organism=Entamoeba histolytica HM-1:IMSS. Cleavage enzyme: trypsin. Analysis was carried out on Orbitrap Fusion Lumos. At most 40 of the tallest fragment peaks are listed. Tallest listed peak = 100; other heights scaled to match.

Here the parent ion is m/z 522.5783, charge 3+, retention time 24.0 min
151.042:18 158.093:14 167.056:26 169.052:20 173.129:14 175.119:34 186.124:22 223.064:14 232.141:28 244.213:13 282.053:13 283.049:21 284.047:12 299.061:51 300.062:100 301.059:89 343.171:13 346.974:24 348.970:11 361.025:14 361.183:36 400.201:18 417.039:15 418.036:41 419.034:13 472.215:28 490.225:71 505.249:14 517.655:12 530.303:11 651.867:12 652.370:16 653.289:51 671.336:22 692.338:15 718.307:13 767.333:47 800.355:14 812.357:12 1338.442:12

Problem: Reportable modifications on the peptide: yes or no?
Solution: Negative.

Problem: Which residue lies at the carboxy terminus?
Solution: Arginine [R].

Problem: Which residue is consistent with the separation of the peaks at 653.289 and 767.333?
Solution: With a residue mass of 114.043, asparagine (N) matches the gap of 114.044.

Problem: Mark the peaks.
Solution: y1-NH3 (158.093) | y1 (175.119) | y2 (232.141) | y3-H2O (343.171) | y3 (361.183) | b7^2 (400.201) | y4-H2O (472.215) | y4 (490.225) | y5 (653.289) | b6 (671.336) | y12-NH3^2 (718.307) | y6 (767.333)

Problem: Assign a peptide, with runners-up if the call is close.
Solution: IGKEENQNYEEGR (confidence 0.99)

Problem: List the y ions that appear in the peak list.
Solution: y1, y2, y3, y4, y5 and y6.

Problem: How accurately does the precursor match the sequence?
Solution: Theoretical m/z 522.5779; mass error +0.8 ppm.